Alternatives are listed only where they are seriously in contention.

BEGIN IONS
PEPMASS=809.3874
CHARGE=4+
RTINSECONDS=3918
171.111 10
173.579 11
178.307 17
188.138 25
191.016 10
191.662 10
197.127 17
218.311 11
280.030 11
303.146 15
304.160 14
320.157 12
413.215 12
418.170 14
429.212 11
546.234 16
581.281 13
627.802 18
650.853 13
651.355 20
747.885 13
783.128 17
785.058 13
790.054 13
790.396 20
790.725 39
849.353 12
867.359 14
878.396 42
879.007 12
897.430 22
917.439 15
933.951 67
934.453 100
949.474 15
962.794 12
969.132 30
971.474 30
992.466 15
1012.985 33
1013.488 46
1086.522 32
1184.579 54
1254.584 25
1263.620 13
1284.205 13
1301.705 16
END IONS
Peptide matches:
1. [+57.0215]-LC[+57.0215]SQYGTPVFSAPGHALHPGEPALGEAEER (40%)
Fragment assignments:
304.160	y2
971.474	y9
1254.584	y12
627.802	y12++
933.951	y18++
1012.985	y20++
1086.522	y21++
1184.579	y23++
790.054	y23+++
1263.620	y25++
171.111	b1
418.170	b3
546.234	b4
867.359	b7
849.353	b7-H2O
303.146	a2
934.453	y18++ isotope
1013.488	y20++ isotope

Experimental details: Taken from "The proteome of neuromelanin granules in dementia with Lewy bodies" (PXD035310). In terms of species, the sample is from Homo sapiens. The peptides result from digestion with trypsin. Instrument and fragmentation method: Orbitrap Fusion Lumos, HCD.